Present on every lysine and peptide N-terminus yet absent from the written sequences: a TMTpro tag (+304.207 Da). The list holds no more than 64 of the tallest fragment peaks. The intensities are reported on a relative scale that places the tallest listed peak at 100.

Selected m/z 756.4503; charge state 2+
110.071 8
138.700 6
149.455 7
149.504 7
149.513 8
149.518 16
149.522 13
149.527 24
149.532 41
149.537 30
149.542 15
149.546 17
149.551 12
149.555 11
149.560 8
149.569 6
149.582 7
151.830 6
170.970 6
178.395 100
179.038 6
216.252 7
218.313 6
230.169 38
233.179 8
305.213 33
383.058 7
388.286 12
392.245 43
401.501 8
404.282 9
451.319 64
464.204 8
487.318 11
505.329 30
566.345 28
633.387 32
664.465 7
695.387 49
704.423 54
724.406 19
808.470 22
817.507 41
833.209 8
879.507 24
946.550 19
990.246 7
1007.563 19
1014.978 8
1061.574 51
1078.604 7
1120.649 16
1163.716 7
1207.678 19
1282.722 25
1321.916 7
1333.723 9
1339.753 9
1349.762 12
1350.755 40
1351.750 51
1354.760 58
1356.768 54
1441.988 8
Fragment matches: 451.319 (y1), 704.423 (b4), 1061.574 (b7), 695.387 (y3), 392.245 (b1), 817.507 (b5), 305.213 (whole tag), 633.387 (b3), 505.329 (b2), 566.345 (y2), 879.507 (y5), 808.470 (y4), 946.550 (b6), 1007.563 (y6), 1120.649 (y7), 487.318 (b2-H2O)
Putative peptide: SIQAIEDK
Estimated probability: 0.99
Modified residues: only the fixed ones
Formula: C54[13C]14H116N12[15N]4O21
Theoretical neutral mass: 1510.8852 Da
Precursor error: +0.6 ppm
Bonds covered: 7 of 7
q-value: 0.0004
From protein: Uncharacterized protein YOR304C-A (YOR304C-A, O14468)
Protein positions: 63-70
Protein's organism: Saccharomyces cerevisiae
Residues whose order the peaks leave open: none

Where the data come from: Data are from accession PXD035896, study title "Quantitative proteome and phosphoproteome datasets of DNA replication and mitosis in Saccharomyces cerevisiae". The specimen is from Saccharomyces cerevisiae. Sample conditions: strain: W303; material: cells; genotype: wild type; medium: YEPD (yeast extract, peptone, glucose); method: TMT isobaric labelling. Proteins were subjected to digestion with trypsin. Acquired with HCD fragmentation.